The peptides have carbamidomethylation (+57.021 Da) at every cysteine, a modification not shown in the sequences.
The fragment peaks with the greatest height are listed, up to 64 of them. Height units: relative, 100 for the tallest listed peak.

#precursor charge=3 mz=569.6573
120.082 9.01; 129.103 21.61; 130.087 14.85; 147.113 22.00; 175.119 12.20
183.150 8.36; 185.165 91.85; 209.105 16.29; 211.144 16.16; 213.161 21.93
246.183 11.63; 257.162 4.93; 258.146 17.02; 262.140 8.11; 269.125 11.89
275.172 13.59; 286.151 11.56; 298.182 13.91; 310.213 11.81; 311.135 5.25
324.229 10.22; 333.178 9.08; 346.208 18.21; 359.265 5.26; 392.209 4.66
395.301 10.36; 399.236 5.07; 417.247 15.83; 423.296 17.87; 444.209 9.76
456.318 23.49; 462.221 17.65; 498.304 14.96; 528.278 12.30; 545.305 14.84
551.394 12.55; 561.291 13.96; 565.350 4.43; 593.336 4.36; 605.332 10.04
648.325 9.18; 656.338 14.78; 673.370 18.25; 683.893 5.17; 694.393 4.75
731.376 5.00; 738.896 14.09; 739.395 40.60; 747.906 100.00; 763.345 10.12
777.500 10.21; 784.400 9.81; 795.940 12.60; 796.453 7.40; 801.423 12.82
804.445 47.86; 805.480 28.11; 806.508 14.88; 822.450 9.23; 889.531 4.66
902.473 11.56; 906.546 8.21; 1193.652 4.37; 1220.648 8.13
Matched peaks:
m/z 147.113: y1+ +K
m/z 275.172: y2+ +Q
m/z 346.208: y3+ +A
m/z 417.247: y4+ +A
m/z 545.305: y5+ +Q
m/z 673.370: y6+ +Q
m/z 801.423: y7+ +Q
m/z 902.473: y8+ +T
m/z 605.332: y11++ +PPL
m/z 747.906: y13++ +ER
m/z 804.445: y14++ +I
m/z 213.161: b2+ +VI
m/z 498.304: b4+ +ER
m/z 298.182: b5++ +P
m/z 906.546: b8+ +PLT
m/z 129.103: y1-H2O+
m/z 130.087: y1-NH3+
m/z 257.162: y2-H2O+
m/z 258.146: y2-NH3+
m/z 399.236: y4-H2O+
m/z 528.278: y5-NH3+
m/z 656.338: y6-NH3+
m/z 784.400: y7-NH3+
m/z 738.896: y13-H2O++
m/z 739.395: y13-NH3++
m/z 795.940: y14-NH3++
m/z 185.165: a2+
m/z 183.150: internal-PL-CO
m/z 211.144: internal-PL
m/z 286.151: internal-ER
Top candidate: VIERPPLTQQQAAQK
Confidence in the match: confident, 99%
Explained intensity: 65%; Bond coverage: 12 of 14; Protein: Nucleolar protein 8 (NOL8, Q76FK4); Position in protein: 242-256; Measured neutral mass: 1705.950 Da

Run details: The sample analysed here came from Homo sapiens. Sample details: treatment: SP1 motif DNA; method: label-free. Digest: trypsin. Fragmentation | HCD.